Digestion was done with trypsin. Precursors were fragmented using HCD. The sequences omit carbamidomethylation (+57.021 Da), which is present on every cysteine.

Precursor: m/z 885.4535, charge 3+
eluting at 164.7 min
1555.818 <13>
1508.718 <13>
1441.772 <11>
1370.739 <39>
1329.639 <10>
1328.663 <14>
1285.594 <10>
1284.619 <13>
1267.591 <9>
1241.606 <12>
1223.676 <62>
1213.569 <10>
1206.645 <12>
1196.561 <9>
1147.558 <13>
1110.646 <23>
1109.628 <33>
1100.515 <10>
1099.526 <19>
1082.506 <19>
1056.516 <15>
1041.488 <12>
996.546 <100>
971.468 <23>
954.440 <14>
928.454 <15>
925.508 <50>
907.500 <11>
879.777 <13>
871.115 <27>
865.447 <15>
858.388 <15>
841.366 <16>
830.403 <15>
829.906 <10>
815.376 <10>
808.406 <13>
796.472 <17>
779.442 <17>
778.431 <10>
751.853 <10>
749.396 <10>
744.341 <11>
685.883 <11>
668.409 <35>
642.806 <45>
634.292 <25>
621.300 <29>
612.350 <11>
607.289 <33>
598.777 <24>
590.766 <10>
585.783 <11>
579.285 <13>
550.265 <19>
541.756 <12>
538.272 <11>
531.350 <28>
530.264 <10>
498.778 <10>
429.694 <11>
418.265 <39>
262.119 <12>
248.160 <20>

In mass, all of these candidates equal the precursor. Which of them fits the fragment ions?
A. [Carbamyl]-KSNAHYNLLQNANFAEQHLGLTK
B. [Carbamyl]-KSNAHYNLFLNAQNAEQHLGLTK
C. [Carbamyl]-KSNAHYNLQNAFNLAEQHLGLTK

Final answer: C, [Carbamyl]-KSNAHYNLQNAFNLAEQHLGLTK.

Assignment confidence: very high, 99%
Peaks accounted for:
  248.16 y2
  262.12 internal FN
  418.27 y4
  429.69 b7++
  498.78 y9++
  531.35 y5
  541.76 b9-NH3++
  550.27 b9++
  598.78 b10-NH3++
  607.29 b10++
  634.29 b11-NH3++
  642.81 b11++
  668.41 y6
  744.34 b6
  779.44 y7-NH3
  796.47 y7
  829.91 b14++
  830.40 b14++ M+1
  841.37 b7-NH3
  858.39 b7
  879.78 parent-NH3+++
  907.50 y8-H2O
  925.51 y8
  954.44 b8-NH3
  971.47 b8
  996.55 y9
  1082.51 b9-NH3
  1099.53 b9
  1109.63 y10
  1147.56 b20++
  1206.65 y11-NH3
  1213.57 b10
  1223.68 y11
  1267.59 b11-NH3
  1284.62 b11
  1370.74 y12
  1441.77 y13
  1555.82 y14